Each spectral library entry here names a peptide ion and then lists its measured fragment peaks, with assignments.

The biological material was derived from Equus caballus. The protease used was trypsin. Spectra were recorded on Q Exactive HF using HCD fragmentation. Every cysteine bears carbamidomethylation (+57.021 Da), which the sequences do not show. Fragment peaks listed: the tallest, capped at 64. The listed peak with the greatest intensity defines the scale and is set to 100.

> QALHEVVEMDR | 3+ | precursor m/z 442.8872
147.113 : 48; 155.082 : 10; 167.081 : 11; 175.119 : 46 = y1; 183.124 : 9; 197.121 : 13; 199.181 : 12; 202.624 : 10; 216.621 : 16 = b4-H2O(2+); 228.182 : 19
239.150 : 17; 251.151 : 11 = int LH; 253.664 : 10; 256.177 : 28; 267.109 : 10 = int HE; 267.146 : 14; 273.120 : 10 = y2-NH3; 278.154 : 44; 281.142 : 36 = b5-H2O(2+); 290.147 : 22 = y2
295.180 : 11 = b3-H2O; 296.210 : 17; 316.678 : 15; 317.176 : 30; 322.163 : 11; 330.677 : 17 = b6-H2O(2+); 348.157 : 13; 365.241 : 10; 373.534 : 20; 374.727 : 13
382.868 : 9; 393.235 : 88; 404.242 : 9; 405.228 : 11; 421.186 : 52 = y3; 432.235 : 21 = b4-H2O; 433.220 : 28 = b4-NH3; 434.234 : 16; 478.233 : 23; 478.326 : 14
506.319 : 67; 507.736 : 11 = y8(2+); 532.216 : 21 = y4-H2O; 550.229 : 100 = y4; 559.796 : 14; 561.274 : 18 = b5-H2O; 562.264 : 67 = b5-NH3; 567.737 : 16; 573.792 : 20; 576.745 : 10
619.407 : 10; 625.300 : 25; 633.324 : 13; 647.322 : 9; 649.296 : 67 = y5; 661.332 : 44 = b6-NH3; 746.290 : 12; 748.356 : 22 = y6; 749.372 : 10; 760.399 : 9 = b7-NH3
762.364 : 14; 875.341 : 9; 877.400 : 16 = y7; 1009.526 : 13
Confidence in the match: 99%

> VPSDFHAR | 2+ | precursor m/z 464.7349
98.060 : 7; 100.076 : 7; 104.053 : 17; 110.071 : 6 = H immonium; 112.112 : 17; 120.081 : 6 = F immonium; 129.102 : 9; 130.086 : 6; 133.043 : 8; 136.076 : 69
145.097 : 11; 147.113 : 12; 157.096 : 7; 159.112 : 11; 169.134 : 28 = a2; 173.092 : 10; 175.119 : 26 = y1; 181.097 : 20; 185.092 : 4; 185.164 : 8
197.129 : 22 = b2; 204.135 : 5; 207.112 : 5; 228.178 : 13; 233.095 : 6; 234.145 : 8; 291.671 : 5; 304.144 : 6; 322.188 : 5; 324.102 : 6
335.151 : 7; 366.675 : 4 = y6(2+); 400.193 : 20; 404.252 : 7; 406.196 : 13 = y7-H2O(2+); 406.691 : 7 = y7-NH3(2+); 413.204 : 7; 415.201 : 100 = y7(2+); 425.214 : 5; 436.198 : 4
455.729 : 19 = precursor-H2O(2+); 456.225 : 19 = precursor-NH3(2+); 459.245 : 4; 470.225 : 7; 475.288 : 13; 496.253 : 27; 516.266 : 16; 551.224 : 10; 579.287 : 7; 586.319 : 6
604.330 : 19; 607.282 : 9; 625.294 : 34; 645.310 : 14 = y5; 714.311 : 6; 732.342 : 43 = y6; 741.320 : 9; 742.336 : 5; 756.333 : 33; 764.365 : 20
781.307 : 7; 782.293 : 10; 789.360 : 19; 829.392 : 8 = y7
Confidence in the match: 90%

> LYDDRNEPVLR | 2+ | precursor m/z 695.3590
145.096 : 4; 147.112 : 4; 175.119 : 48 = y1; 228.149 : 6; 228.180 : 30; 238.072 : 4; 249.158 : 17 = a2; 271.178 : 10 = y2-NH3; 301.130 : 6; 328.824 : 4
395.227 : 4; 434.723 : 10; 442.258 : 46 = y7(2+); 471.614 : 4; 484.323 : 34 = y4; 499.772 : 100 = y8(2+); 502.233 : 7 = b8(2+); 537.761 : 4; 557.283 : 10 = y9(2+); 613.361 : 4 = y5
678.336 : 7; 686.351 : 10 = precursor-H2O(2+); 686.847 : 16 = precursor-NH3(2+); 727.414 : 6 = y6; 824.437 : 4; 878.400 : 5 = a7; 906.397 : 26 = b7; 1053.534 : 5; 1074.532 : 7; 1075.516 : 5
1096.530 : 19 = y9-NH3; 1097.551 : 10; 1102.513 : 17 = b9; 1187.611 : 10 = a10; 1215.605 : 11 = b10; 1259.594 : 6 = y10-NH3
Confidence in the match: 99%

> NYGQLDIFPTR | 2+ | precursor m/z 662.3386
146.060 : 8; 159.091 : 2; 169.098 : 2; 170.057 : 2; 173.128 : 4; 175.119 : 8 = y1; 186.087 : 7 = int GQ; 187.108 : 3; 191.081 : 4; 201.123 : 4
205.097 : 3; 211.144 : 5; 221.092 : 2 = int YG; 228.169 : 22; 233.092 : 13; 238.118 : 2; 250.119 : 90 = a2; 261.086 : 7 = b2-NH3; 278.113 : 34 = b2; 299.173 : 2 = int GQL
318.108 : 6 = b3-NH3; 335.135 : 11 = b3; 349.150 : 5 = int YGQ; 352.162 : 8; 356.194 : 8 = y3-NH3; 357.180 : 2; 359.135 : 6; 373.219 : 34 = y3; 401.146 : 3; 414.199 : 5 = int GQLD
425.243 : 2; 429.140 : 2; 446.171 : 4 = b4-NH3; 463.194 : 5 = b4; 486.270 : 4 = y8-H2O(2+); 503.258 : 5 = y4-NH3; 520.287 : 35 = y4; 527.283 : 2; 530.271 : 2; 571.286 : 2
577.263 : 2; 606.792 : 3; 633.371 : 34 = y5; 636.308 : 3; 691.307 : 2 = b6; 731.384 : 2; 748.398 : 52 = y6; 758.376 : 3; 861.482 : 52 = y7; 894.436 : 2
930.400 : 2; 971.530 : 2 = y8-H2O; 972.523 : 4 = y8-NH3; 989.539 : 19 = y8; 999.566 : 5; 1029.534 : 9 = y9-NH3; 1046.262 : 2; 1046.562 : 100 = y9; 1046.847 : 3; 1056.530 : 2
1097.493 : 3; 1098.504 : 4; 1209.600 : 3; 1219.605 : 18
Confidence in the match: 99%

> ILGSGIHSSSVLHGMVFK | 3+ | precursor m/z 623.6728
175.119 : 12; 199.157 : 5; 199.181 : 100 = a2; 227.176 : 25 = b2; 228.169 : 32; 287.171 : 8; 294.181 : 26 = y2; 299.140 : 28; 315.165 : 6 = int LGSG; 318.122 : 12
359.688 : 12 = y6(2+); 393.248 : 7 = y3; 400.253 : 8 = a5; 424.229 : 8; 425.197 : 5 = int HGMV; 428.251 : 6 = b5; 452.227 : 13; 465.194 : 6; 524.292 : 6 = y4; 531.771 : 6
539.257 : 6; 548.284 : 15 = y16(3+); 560.283 : 13; 565.308 : 8; 581.313 : 26 = y5; 585.984 : 13; 587.800 : 5 = y11-NH3(2+); 605.295 : 6; 616.819 : 8; 617.330 : 6
625.800 : 16; 655.834 : 6 = y12-H2O(2+); 661.332 : 6; 664.844 : 37 = y12(2+); 675.332 : 14; 682.355 : 6; 718.367 : 26 = y6; 720.345 : 8; 721.376 : 7; 731.875 : 9
749.368 : 9; 749.892 : 11 = y14(2+); 793.411 : 12 = y15(2+); 794.400 : 8; 805.410 : 8; 812.390 : 7; 812.913 : 18 = y16-H2O(2+); 821.922 : 100 = y16(2+); 831.453 : 12 = y7; 869.463 : 8 = y17-H2O(2+)
878.466 : 48 = y17(2+); 920.458 : 31; 925.474 : 11; 1017.561 : 9 = y9; 1038.556 : 11 = b11; 1062.536 : 6; 1083.517 : 6; 1104.588 : 14 = y10; 1151.640 : 7 = b12; 1175.609 : 6
1191.619 : 32 = y11; 1193.607 : 5; 1328.685 : 17 = y12; 1329.667 : 7
Confidence in the match: 99%